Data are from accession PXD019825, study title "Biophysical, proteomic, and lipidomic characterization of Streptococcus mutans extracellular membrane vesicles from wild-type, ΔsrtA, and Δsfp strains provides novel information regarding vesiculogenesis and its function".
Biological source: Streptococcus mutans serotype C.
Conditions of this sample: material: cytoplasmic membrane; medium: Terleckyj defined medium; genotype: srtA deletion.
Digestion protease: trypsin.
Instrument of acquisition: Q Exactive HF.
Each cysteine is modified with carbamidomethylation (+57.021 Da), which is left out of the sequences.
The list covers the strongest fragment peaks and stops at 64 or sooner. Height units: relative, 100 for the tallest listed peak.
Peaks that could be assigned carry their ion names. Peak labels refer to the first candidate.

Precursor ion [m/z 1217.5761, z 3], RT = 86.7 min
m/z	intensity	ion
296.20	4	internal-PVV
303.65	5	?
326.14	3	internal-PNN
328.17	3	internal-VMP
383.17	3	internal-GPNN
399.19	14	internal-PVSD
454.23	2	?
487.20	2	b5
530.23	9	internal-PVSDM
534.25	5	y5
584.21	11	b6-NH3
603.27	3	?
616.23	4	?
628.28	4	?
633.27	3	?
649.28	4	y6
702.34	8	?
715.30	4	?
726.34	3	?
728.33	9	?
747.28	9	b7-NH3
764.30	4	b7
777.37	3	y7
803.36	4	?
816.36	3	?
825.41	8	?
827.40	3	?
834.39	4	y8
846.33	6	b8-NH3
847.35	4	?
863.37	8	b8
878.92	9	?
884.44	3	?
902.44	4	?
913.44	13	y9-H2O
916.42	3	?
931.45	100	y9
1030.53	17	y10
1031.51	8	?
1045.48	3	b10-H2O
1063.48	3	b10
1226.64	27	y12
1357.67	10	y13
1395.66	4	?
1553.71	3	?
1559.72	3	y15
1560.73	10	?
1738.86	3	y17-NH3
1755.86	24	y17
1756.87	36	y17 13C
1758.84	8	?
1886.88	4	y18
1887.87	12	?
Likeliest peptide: MSGPNNYVTVGATSATNVMPVSDMPVVPGKDNTDGK
Est. probability: 0.90
Could also be: none
Modified residues: none | Chemical formula: C153H248N42O55S3 | Intensity explained: 72% | Source protein: Surface protein adhesin (spaP, C9E3B4) | Position in protein: 776-811